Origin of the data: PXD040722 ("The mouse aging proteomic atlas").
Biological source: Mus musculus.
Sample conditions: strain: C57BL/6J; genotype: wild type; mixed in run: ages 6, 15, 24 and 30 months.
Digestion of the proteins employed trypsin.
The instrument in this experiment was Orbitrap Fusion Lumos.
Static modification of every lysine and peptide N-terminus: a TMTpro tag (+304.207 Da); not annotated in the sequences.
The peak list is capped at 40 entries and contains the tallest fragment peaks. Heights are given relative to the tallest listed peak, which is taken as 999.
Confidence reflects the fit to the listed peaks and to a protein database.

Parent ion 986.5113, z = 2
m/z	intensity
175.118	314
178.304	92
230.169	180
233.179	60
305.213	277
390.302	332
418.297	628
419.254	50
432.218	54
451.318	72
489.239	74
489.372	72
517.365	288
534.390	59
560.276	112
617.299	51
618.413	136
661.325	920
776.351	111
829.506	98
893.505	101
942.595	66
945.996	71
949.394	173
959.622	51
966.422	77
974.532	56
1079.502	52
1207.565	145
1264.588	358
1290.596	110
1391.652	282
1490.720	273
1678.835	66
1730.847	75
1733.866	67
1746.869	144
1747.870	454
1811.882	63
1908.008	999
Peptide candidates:
  LVTM(+15.99)QIW(+3.99)DTAGQER	90%
Mods: oxidation on M4 and oxidation to kynurenine on W7; Theoretical neutral mass: 1971.0056 Da; Error: +1.2 ppm; Share of listed intensity explained: 61%; Backbone bonds with an ion: 12 of 13; From protein: Ras-related protein Rab-7a (Rab7a, P51150); Residues: 56-69; Organism: Mus musculus; Order not shown by the fragments: Q12-E13
Assigned peaks: y1 (175.118), tag ion (305.213), a1 (390.302), b1 (418.297), y3 (432.218), y4 (489.239), a2 (489.372), b2 (517.365), y5 (560.276), b3 (618.413), y6 (661.325), y7 (776.351), b5-CH4SO (829.506), b5 (893.505), b6-CH4SO (942.595), y8-NH3 (949.394), y8 (966.422), y9 (1079.502), y10 (1207.565), y11-CH4SO (1290.596), y12-CH4SO (1391.652), y13-CH4SO (1490.720)